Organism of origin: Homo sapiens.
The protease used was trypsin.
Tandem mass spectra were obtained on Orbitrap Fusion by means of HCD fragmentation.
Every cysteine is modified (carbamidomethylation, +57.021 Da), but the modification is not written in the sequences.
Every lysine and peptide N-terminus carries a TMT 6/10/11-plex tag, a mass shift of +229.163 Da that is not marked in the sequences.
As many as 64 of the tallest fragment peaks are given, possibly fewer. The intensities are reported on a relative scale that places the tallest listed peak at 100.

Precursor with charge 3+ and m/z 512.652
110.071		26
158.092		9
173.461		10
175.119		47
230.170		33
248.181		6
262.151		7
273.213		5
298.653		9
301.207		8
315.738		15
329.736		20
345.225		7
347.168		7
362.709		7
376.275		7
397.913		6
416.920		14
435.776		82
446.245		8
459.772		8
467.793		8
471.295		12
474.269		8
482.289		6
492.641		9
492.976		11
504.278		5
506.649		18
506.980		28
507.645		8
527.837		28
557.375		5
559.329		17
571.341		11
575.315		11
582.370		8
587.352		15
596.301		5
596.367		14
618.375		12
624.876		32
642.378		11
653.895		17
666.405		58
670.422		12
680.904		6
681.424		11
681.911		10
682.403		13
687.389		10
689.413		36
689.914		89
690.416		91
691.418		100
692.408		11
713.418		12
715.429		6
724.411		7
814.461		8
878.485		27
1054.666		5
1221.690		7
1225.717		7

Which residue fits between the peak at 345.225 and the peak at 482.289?
Observed difference: 137.064. Matching residue: histidine (H). Residue mass: 137.059.

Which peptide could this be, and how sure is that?
  AKPDALHGLR (confidence 99%)

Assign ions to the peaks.
* 110.071 = imm H
* 158.092 = y1-NH3
* 175.119 = y1
* 230.170 = whole tag
* 273.213 = a1
* 301.207 = b1
* 329.736 = b2 2+
* 345.225 = y3
* 435.776 = b4 2+
* 471.295 = b5 2+
* 482.289 = y4
* 506.649 = p-H2O 3+
* 506.980 = p-NH3 3+
* 527.837 = b6 2+
* 596.367 = b7 2+
* 618.375 = y9 2+
* 624.876 = b8 2+
* 666.405 = y6
* 681.424 = b9 2+
* 878.485 = y8
* 1054.666 = b6

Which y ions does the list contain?
y1, y3, y4, y6, y8 and y9.

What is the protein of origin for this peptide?
Dynein regulatory complex subunit 7 (DRC7, Q8IY82), residues 291 to 300.

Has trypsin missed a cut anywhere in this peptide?
Missed sites: 0.

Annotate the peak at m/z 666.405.
It is y6 at m/z 666.405: the last 6 residues (ALHGLR), charge 1+.